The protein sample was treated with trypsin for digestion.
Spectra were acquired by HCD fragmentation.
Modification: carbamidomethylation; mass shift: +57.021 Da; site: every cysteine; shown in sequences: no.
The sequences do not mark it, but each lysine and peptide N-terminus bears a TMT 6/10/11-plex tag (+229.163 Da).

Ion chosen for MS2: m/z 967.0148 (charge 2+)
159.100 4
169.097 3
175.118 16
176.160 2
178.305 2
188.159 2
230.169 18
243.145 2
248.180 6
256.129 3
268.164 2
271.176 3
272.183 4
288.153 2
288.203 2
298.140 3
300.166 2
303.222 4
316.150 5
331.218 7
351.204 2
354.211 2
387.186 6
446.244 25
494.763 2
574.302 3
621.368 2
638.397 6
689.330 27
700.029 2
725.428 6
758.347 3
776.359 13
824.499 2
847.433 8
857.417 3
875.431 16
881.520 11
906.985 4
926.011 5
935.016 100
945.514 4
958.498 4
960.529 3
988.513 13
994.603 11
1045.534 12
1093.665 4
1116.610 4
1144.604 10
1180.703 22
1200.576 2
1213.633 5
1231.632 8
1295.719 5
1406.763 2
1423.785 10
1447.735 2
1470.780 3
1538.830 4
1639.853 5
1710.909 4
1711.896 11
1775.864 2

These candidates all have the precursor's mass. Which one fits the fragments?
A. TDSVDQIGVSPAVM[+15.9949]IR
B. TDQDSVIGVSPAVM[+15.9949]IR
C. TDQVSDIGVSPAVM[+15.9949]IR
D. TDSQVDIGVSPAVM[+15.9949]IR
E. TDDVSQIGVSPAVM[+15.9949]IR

Final answer: B, TDQDSVIGVSPAVM[+15.9949]IR.

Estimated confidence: confident, 99%
Annotated peaks: 935.016 prec-64^2; 689.330 b4; 446.244 b2; 1180.703 y12-64; 230.169 cleaved tag; 875.431 b6; 175.118 y1; 776.359 b5; 988.513 b7; 1045.534 b8; 994.603 y10-64; 881.520 y9-64; 1144.604 b9; 1423.785 y14-64; 847.433 a6; 1231.632 b10; 331.218 b1; 638.397 y6-64; 725.428 y7-64; 1213.633 b10-18; 958.498 prec-17^2; 945.514 y9; 1093.665 y11-64; 1116.610 a9; 303.222 a1; 574.302 b3; 857.417 b6-18; 271.176 y2-17; 758.347 b5-18; 256.129 int SPA; 824.499 y8-64; 288.203 y2; 268.164 int PAV